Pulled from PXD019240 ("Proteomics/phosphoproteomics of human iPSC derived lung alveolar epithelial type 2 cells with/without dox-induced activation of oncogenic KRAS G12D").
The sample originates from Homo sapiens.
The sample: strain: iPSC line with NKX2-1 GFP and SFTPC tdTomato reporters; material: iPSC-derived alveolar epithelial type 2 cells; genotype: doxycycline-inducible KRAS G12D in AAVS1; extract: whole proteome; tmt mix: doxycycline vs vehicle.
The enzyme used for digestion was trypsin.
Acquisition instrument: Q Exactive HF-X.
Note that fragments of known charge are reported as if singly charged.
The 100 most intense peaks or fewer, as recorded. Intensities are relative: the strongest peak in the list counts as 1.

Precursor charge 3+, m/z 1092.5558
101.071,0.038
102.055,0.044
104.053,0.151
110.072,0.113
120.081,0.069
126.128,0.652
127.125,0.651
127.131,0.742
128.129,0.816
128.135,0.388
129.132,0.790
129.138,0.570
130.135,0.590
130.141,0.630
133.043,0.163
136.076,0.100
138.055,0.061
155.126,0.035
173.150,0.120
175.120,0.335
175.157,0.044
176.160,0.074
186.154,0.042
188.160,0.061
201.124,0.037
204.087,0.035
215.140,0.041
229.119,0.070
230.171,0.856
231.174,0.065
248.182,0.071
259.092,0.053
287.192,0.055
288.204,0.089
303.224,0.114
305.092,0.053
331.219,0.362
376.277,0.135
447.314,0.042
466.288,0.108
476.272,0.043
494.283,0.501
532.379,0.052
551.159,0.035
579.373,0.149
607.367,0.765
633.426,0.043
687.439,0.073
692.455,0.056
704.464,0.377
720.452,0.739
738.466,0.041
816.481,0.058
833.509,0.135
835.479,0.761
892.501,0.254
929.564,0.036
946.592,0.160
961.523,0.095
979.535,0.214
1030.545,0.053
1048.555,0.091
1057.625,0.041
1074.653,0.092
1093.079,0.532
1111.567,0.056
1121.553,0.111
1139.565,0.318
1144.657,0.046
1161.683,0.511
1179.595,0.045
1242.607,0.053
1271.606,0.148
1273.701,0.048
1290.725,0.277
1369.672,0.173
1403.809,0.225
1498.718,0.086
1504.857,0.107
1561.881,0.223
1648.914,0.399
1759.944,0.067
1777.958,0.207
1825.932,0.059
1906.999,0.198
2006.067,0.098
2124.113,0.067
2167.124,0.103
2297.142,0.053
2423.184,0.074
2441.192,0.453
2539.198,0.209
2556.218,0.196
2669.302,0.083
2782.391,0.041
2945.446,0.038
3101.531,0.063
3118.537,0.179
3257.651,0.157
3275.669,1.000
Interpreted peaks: 175.120 y1 | 532.379 y2 | 633.426 y3 | 704.464 y4 | 833.509 y5 | 946.592 y6 | 1074.653 y7 | 1161.683 y8 | 1290.725 y9 | 1403.809 y10 | 1504.857 y11 | 1561.881 y12 | 1648.914 y13 | 1777.958 y14 | 1906.999 y15 | 2006.067 y16 | 2297.142 y18 | 2441.192 y20 | 2556.218 y21 | 2669.302 y22 | 2782.391 y23 | 2945.446 y24 | 331.219 b1 | 494.283 b2 | 607.367 b3 | 720.452 b4 | 835.479 b5 | 892.501 b6 | 979.535 b7 | 1139.565 b8 | 1369.672 b10 | 1498.718 b11 | 3101.531 b24 | 687.439 y4-17 | 816.481 y5-17 | 929.564 y6-17 | 1057.625 y7-17 | 1144.657 y8-17 | 1273.701 y9-17 | 1759.944 y14-18 | 2423.184 y20-18 | 2539.198 y21-17 | 476.272 b2-18 | 961.523 b7-18 | 1121.553 b8-18 | 303.224 a1 | 466.288 a2 | 579.373 a3 | 692.455 a4 | 1111.567 a8 | 3275.669 prec | 201.124 internal-LD-28 | 215.140 internal-TL | 229.119 internal-LD | 259.092 internal-EE | 305.092 internal-GSC(cam) | 101.071 imm Q | 102.055 imm E | 104.053 imm M | 133.043 imm C(cam) | 136.076 imm Y | 230.171 cleaved tag | 126.128 reporter ion | 127.125 reporter ion | 127.131 reporter ion | 128.129 reporter ion | 128.135 reporter ion | 129.132 reporter ion | 129.138 reporter ion | 130.135 reporter ion | 130.141 reporter ion | 231.174 cleaved tag iso1
Plausible peptides:
* (tmt)-TYLLDGSC(cam)MVEESGTLESQLEATK(tmt)R	near certain
Chemical formula: C133[13C]8H233N33[15N]2O49S2 | Precursor error: -0.3 ppm | Matched intensity: 88% | Protein's organism: Homo sapiens | Neutral mass: 3274.646 Da | Order not shown by the fragments: none